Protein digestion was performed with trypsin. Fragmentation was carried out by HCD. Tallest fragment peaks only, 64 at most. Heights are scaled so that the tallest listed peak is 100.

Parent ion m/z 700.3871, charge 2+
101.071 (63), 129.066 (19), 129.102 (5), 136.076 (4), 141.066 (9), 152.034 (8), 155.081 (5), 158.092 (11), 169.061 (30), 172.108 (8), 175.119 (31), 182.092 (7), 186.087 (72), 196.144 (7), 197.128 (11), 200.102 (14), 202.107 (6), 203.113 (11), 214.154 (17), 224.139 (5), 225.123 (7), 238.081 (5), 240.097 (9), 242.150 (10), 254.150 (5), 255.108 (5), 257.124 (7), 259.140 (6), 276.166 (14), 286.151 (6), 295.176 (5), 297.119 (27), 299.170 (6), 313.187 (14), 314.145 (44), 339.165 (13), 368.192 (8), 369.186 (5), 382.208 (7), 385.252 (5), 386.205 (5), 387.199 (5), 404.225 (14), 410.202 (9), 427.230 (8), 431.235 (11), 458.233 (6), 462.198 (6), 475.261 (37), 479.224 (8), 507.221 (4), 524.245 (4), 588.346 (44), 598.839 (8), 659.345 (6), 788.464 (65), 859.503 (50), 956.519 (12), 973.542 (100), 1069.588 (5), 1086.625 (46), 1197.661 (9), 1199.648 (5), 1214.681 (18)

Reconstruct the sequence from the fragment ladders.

Precursor m/z = 700.3871, charge = 2+, neutral mass = 1398.760 Da.

y series | from C-terminus | start H2O + H+ (19.018):
y1 175.119: +156.101 = R
y2 276.166: +101.047 = T
y3 404.225: +128.059 = Q
y4 475.261: +71.036 = A
y5 588.346: +113.085 = L/I
y7 788.464: +200.118 = a gap that may be L/I + S, or T + V (this step gives no order)
y8 859.503: +71.039 = A
y9 973.542: +114.039 = N
y10 1086.625: +113.083 = L/I
y11 1214.681: +128.056 = Q
Between the last y ion and the whole peptide (MH+): 185.09 = a gap that may be A + N, or G + Q (this step gives no order)

b-ion series, N-terminus onward, starting at 1.007 (a proton):
b2 186.087: +185.080 = a gap that may be A + N, or G + Q (this step gives no order)
b3 314.145: +128.058 = Q
b4 427.230: +113.085 = L/I

Together the steps give (185.080 Da)QLNA(200.118 Da)LAQTR, with each open stretch written as its mass. L is written for L/I.

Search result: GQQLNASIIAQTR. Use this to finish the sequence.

GQ accounts for the 185.080 gap (calc. 185.080).
SI accounts for the 200.118 gap (calc. 200.116).
Whole peptide: calculated 1398.758 Da, measured 1398.760.

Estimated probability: 0.99
Fragment assignments: y1 = 175.119; y2 = 276.166; y3 = 404.225; y4 = 475.261; y5 = 588.346; y7 = 788.464; y8 = 859.503; y9 = 973.542; y10 = 1086.625; y11 = 1214.681; b2 = 186.087; b3 = 314.145; b4 = 427.230; y2-NH3 = 259.140; y3-NH3 = 387.199; y4-NH3 = 458.233; y9-NH3 = 956.519; y11-NH3 = 1197.661; y11-H2O++ = 598.839; b2-NH3 = 169.061; b3-NH3 = 297.119; b4-NH3 = 410.202; b5-NH3 = 524.245; a2 = 158.092; a3 = 286.151; int AQ-CO = 172.108; int AQ = 200.102; int QL-CO = 214.154; int QL = 242.150; int QQ = 257.124; int LNA = 299.170; int IAQ = 313.187; int LNAS = 386.205; immonium Q = 101.071